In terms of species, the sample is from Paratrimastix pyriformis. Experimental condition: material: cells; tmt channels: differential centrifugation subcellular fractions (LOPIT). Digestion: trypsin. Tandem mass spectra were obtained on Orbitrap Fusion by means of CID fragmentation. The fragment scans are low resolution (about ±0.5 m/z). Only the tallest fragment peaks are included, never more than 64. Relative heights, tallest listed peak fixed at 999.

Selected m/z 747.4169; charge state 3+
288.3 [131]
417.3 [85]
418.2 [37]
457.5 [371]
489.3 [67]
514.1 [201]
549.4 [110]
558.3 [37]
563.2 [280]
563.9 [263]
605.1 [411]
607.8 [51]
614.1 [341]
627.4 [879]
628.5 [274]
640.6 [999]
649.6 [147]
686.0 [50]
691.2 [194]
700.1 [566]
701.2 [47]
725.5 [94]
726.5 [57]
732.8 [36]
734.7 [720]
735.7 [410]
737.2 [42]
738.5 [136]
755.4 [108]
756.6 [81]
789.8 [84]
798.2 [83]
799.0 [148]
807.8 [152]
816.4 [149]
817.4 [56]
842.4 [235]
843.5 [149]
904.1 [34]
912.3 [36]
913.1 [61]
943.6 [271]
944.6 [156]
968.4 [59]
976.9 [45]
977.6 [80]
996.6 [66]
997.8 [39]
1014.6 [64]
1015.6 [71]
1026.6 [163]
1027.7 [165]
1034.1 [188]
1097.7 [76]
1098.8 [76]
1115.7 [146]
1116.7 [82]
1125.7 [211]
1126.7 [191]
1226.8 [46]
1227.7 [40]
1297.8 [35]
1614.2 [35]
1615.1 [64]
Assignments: 288.3 is y(2) +IR | 417.3 is y(3) +E | 627.4 is y(5) +PI | 755.4 is y(6) +Q | 842.4 is y(7) +S | 943.6 is y(8) +T | 1014.6 is y(9) +A | 1115.7 is y(10) +T | 607.8 is y(11)++ +V | 816.4 is b(6) | 457.5 is b(7)++ +P | 1026.6 is b(8) +L | 1125.7 is b(9) +V | 563.2 is b(9)++ | 1226.8 is b(10) +T | 614.1 is b(10)++ | 1297.8 is b(11) +A | 649.6 is b(11)++ | 700.1 is b(12)++ +T | 807.8 is b(14)++ +SQ | 976.9 is b(17)++ +PIE | 1034.1 is b(18)++ +I | 996.6 is y(9)-H2O | 549.4 is y(10)-H2O++ | 605.1 is b(10)-H2O++ | 640.6 is b(11)-H2O++ | 691.2 is b(12)-H2O++ | 734.7 is b(13)-H2O++ | 628.5 is y(5) isotope | 817.4 is b(6) isotope | 843.5 is y(7) isotope | 944.6 is y(8) isotope | 997.8 is y(9)-H2O isotope | 1116.7 is y(10) isotope | 1227.7 is b(10) isotope
Suggested sequence: [TMT6plex]-VTGVDDPLVTATSQPIEIR
Chance of being right: 99%
PTMs: a TMT 6/10/11-plex tag on the N-terminus
Molecular formula: C95[13C]4H167N24[15N]O33
Mass error: +1.2 ppm
Intensity explained: 74%
Bonds covered: 12 of 18
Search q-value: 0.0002
Neutral mass: 2239.229 Da
Order not shown by the fragments: V1-D6, P15-I16